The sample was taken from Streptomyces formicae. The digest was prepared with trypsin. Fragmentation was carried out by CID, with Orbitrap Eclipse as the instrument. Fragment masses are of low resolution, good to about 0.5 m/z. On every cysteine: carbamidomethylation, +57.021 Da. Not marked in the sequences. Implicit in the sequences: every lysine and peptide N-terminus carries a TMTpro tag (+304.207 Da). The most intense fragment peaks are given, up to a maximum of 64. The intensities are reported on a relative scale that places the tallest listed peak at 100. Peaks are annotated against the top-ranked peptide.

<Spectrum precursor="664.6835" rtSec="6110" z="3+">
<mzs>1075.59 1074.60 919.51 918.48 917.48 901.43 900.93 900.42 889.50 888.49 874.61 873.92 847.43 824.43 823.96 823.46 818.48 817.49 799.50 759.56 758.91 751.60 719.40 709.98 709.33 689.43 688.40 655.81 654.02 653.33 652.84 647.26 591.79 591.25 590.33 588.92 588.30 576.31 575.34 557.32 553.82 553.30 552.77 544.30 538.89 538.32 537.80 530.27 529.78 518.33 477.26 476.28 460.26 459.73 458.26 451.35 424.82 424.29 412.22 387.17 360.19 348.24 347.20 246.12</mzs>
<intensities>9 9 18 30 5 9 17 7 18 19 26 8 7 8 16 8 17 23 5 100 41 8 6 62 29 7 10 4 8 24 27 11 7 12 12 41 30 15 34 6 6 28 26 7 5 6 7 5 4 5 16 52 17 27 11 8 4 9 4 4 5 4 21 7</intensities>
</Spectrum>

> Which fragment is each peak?
347.20 (y3 +TAR) | 476.28 (y4 +E) | 575.34 (y5 +V) | 688.40 (y6 +L) | 817.49 (y7 +E) | 888.49 (y8 +A) | 1074.60 (y9 +W) | 537.80 (y9^2) | 751.60 (y13^2) | 590.33 (b3 +DAV) | 719.40 (b4 +E) | 847.43 (b5 +Q) | 424.29 (b5^2) | 918.48 (b6 +A) | 459.73 (b6^2) | 552.77 (b7^2 +W) | 588.30 (b8^2 +A) | 652.84 (b9^2 +E) | 709.33 (b10^2 +L) | 758.91 (b11^2 +V) | 823.46 (b12^2 +E) | 873.92 (b13^2 +T) | 458.26 (y4-H2O) | 557.32 (y5-H2O) | 901.43 (b6-NH3) | 477.26 (y4 iso1) | 576.31 (y5 iso1) | 919.51 (b6 iso1)

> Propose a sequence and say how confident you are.
DAVEQAWAELVETAR 99%

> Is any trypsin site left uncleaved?
Zero missed sites.

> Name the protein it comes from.
Ribulose-5-phosphate 4-epimerase-related epimerase and aldolase (KY5_1763c, A0A291Q4W4), residues 22 to 36.

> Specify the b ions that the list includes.
b3, b4, b5, b6, b7, b8, b9, b10, b11, b12 and b13.

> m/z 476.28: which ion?
m/z 476.28, ion y4, the last 4 residues (ETAR), charge 1+.